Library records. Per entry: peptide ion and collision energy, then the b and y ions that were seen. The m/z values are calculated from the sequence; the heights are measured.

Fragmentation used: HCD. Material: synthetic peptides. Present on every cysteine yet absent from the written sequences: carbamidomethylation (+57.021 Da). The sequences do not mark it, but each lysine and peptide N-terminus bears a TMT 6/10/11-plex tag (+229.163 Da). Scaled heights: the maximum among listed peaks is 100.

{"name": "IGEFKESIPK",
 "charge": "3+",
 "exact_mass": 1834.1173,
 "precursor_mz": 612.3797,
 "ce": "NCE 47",
 "moz": [237.168,343.254,376.276,400.276,473.328,517.326,529.318,580.376,581.847,586.413,625.363,653.910,673.445,676.387,746.942,802.487,1162.687,1249.719],
 "intensity": [1.0,18.0,21.0,10.0,100.0,5.0,24.0,1.0,10.0,5.0,13.0,1.0,6.0,9.0,3.0,4.0,4.0,2.0],
 "ion": ["y2 2+","b1","y1","b2","y2","b5 2+","b3","y6 2+","b6 2+","y3","b7 2+","y7 2+","y4","b4","y9 2+","y5","b6","b7"]}

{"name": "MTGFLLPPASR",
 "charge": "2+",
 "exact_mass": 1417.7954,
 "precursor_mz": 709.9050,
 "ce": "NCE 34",
 "moz": [175.119,262.151,361.211,430.241,462.258,519.280,527.294,640.378,666.348,753.462,779.432,892.516,900.530,957.552,989.569,1058.599,1157.659],
 "intensity": [41.0,5.0,62.0,10.0,25.0,16.0,95.0,22.0,47.0,18.0,84.0,100.0,7.0,22.0,1.0,42.0,1.0],
 "ion": ["y1","y2","b1","y4","b2","b3","y5","y6","b4","y7","b5","b6","y8","y9","b7","y10","b9"]}

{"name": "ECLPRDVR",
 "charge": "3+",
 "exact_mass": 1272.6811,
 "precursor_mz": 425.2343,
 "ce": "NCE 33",
 "moz": [175.119,274.187,321.688,359.213,389.214,443.244,458.245,500.758,519.243,550.292,632.328],
 "intensity": [10.0,78.0,1.0,7.0,3.0,6.0,4.0,100.0,21.0,3.0,6.0],
 "ion": ["y1","y2","y5 2+","b1","y3","b5 2+","y7 2+","b6 2+","b2","b7 2+","b3"]}

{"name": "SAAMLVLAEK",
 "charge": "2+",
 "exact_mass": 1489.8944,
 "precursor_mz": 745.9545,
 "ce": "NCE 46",
 "moz": [317.202,376.276,388.239,459.276,505.318,576.355,590.317,689.440,703.401,788.508,802.469,901.592,915.553],
 "intensity": [39.0,28.0,54.0,100.0,12.0,16.0,97.0,13.0,58.0,5.0,20.0,2.0,5.0],
 "ion": ["b1","y1","b2","b3","y2","y3","b4","y4","b5","y5","b6","y6","b7"]}

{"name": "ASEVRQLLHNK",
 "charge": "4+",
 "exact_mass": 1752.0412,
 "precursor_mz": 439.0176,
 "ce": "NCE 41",
 "moz": [301.207,314.192,376.276,386.729,388.239,412.929,450.759,490.319,507.301,517.282,563.843,616.350,618.891,627.378,632.372,772.451,900.510,1013.594],
 "intensity": [17.0,19.0,58.0,84.0,26.0,3.0,83.0,100.0,77.0,54.0,40.0,17.0,4.0,19.0,5.0,4.0,3.0,5.0],
 "ion": ["b1","y3 2+","y1","b5 2+","b2","y8 3+","b6 2+","y2","b7 2+","b3","b8 2+","b4","y8 2+","y3","b9 2+","b5","b6","b7"]}

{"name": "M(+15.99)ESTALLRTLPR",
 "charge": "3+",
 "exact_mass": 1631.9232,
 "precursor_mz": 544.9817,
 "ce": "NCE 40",
 "moz": [175.119,272.172,321.706,377.206,378.248,385.256,434.790,470.309,486.303,506.248,520.832,564.348,574.321,628.870,694.328,765.365,878.449,1127.690,1256.732],
 "intensity": [100.0,58.2,4.5,9.0,9.0,23.9,4.5,46.3,89.6,9.0,49.2,73.1,4.5,79.1,13.4,29.9,7.5,4.5,7.5],
 "ion": ["y1","y2","y5 2+","b1","y6 2+","y3","y7 2+","y8 2+","y4","b2","y9 2+","y10 2+","b8 2+","y11 2+","b4","b5","b6","y10","y11"]}

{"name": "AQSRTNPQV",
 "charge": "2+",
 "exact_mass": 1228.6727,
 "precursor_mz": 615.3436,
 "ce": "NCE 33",
 "moz": [301.207,336.703,343.198,387.227,429.266,444.248,492.775,556.804,801.421,887.490,929.480],
 "intensity": [43.5,21.7,100.0,16.3,20.7,91.3,25.0,100.0,10.9,32.6,23.9],
 "ion": ["b1","b4 2+","y3","b5 2+","b2","b6 2+","b7 2+","b8 2+","y7","b6","y8"]}

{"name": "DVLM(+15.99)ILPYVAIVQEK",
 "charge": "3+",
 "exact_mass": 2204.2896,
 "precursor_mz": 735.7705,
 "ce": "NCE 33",
 "moz": [317.192,376.276,505.318,557.350,633.377,704.385,732.445,817.469,845.529,916.567,930.553,1190.669,1275.751,1360.775],
 "intensity": [3.4,47.2,43.8,20.2,58.4,58.4,59.6,51.7,21.4,25.9,100.0,10.1,23.6,4.5],
 "ion": ["y3 2+","y1","y2","b3","y3","b4","y4","b5","y5","y6","b6","b8","y9","b10"]}

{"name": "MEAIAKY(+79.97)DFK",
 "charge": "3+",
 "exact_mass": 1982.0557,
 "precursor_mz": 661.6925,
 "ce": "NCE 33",
 "moz": [361.211,376.276,490.253,523.344,551.838,561.290,619.833,638.371,655.352,673.353,674.374,711.894,730.867,745.412,747.412,804.401,811.933,881.401],
 "intensity": [19.0,21.0,28.0,91.0,19.0,23.0,18.0,9.0,63.0,9.0,30.0,18.0,100.0,7.0,25.0,11.0,10.0,7.0],
 "ion": ["b1","y1","b2","y2","b6 2+","b3","y5 2+","y3","y6 2+","b7 2+","b4","y7 2+","b8 2+","b5","y8 2+","b9 2+","y9 2+","y4"]}

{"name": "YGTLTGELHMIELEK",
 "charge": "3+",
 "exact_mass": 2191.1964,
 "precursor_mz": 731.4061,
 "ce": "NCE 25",
 "moz": [376.276,496.288,505.318,564.818,601.324,618.402,621.360,664.387,666.845,714.392,723.387,747.445,765.434,787.908,822.456,844.450,860.529,900.492,908.971,951.498,991.570,1064.583,1128.628,1201.641],
 "intensity": [22.0,2.0,32.0,26.0,100.0,29.0,16.0,2.0,86.0,3.0,72.0,58.0,4.0,66.0,2.0,31.0,56.0,3.0,19.0,22.0,35.0,30.0,6.0,2.0],
 "ion": ["y1","y6 2+","y2","y7 2+","b9 2+","y3","y8 2+","b4","b10 2+","y10 2+","b11 2+","y4","b5","b12 2+","b6","b13 2+","y5","y14 2+","b14 2+","b7","y6","b8","y7","b9"]}

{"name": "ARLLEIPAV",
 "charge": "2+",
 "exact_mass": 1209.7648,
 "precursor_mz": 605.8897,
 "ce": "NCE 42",
 "moz": [118.086,189.123,286.176,301.207,342.242,399.260,406.763,455.790,457.308,463.305,511.832,547.350,570.393,683.477,812.519,925.603],
 "intensity": [2.0,9.0,28.0,2.0,8.0,2.0,100.0,2.0,5.0,14.0,20.0,5.0,2.0,5.0,52.0,7.0],
 "ion": ["y1","y2","y3","b1","b4 2+","y4","b5 2+","y8 2+","b2","b6 2+","b7 2+","b8 2+","b3","b4","b5","b6"]}